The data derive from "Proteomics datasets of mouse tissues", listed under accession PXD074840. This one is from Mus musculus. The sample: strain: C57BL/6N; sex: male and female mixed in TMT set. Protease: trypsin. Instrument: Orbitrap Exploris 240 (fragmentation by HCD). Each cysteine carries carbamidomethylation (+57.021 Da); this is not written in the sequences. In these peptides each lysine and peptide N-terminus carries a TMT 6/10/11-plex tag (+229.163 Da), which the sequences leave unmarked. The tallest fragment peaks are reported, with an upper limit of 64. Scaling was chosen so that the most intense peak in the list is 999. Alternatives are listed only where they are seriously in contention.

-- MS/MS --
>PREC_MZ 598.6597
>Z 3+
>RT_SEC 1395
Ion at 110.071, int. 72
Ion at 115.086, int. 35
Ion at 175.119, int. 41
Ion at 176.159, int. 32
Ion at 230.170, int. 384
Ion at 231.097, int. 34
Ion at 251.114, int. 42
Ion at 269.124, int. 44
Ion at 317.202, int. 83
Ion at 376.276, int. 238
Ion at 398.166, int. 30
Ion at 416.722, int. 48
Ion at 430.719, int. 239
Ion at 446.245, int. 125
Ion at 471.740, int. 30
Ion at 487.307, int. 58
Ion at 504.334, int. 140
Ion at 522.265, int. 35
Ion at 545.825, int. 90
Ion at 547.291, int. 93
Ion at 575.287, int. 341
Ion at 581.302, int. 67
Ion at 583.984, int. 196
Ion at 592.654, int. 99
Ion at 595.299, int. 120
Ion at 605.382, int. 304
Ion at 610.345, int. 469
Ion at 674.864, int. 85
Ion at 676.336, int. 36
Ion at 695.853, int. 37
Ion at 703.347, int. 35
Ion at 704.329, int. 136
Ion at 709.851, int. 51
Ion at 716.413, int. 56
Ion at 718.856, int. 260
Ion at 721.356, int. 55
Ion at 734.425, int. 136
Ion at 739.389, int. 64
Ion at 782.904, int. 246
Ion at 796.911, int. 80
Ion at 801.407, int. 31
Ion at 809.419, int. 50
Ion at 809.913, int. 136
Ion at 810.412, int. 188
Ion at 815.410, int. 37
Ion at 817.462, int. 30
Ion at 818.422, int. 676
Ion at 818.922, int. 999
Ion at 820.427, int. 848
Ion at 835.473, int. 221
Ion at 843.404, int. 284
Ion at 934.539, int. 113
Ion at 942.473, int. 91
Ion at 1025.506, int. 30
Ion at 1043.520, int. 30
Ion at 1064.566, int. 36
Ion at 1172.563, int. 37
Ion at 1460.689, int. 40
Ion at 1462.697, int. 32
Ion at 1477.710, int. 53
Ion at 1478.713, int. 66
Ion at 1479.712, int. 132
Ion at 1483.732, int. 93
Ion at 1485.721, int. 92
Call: SEEERVTETQK (99%)
Calculated monoisotopic mass: 1792.9573 Da | Matched intensity: 47% | Bond coverage: 10 of 10 | Source protein: Radixin (Rdx, P26043) | Location: 510-520 | Observed mass: 1792.957 Da
What each peak is:
- 230.170: whole tag
- 231.097: int(TE)
- 317.202: b1+
- 376.276: y1+
- 430.719: b5++
- 446.245: b2+
- 471.740: b6-NH3++
- 487.307: y2-NH3+
- 504.334: y2+
- 522.265: b7-NH3++
- 545.825: y7++
- 547.291: a3+
- 575.287: b3+
- 592.654: p-H2O+++
- 595.299: b8++
- 605.382: y3+
- 610.345: y8++
- 674.864: y9++
- 676.336: a4+
- 704.329: b4+
- 709.851: b10++
- 716.413: y4-H2O+
- 734.425: y4+
- 739.389: y10++
- 817.462: y5-H2O+
- 835.473: y5+
- 843.404: b5-NH3+
- 934.539: y6+
- 942.473: b6-NH3+
- 1043.520: b7-NH3+
- 1172.563: b8-NH3+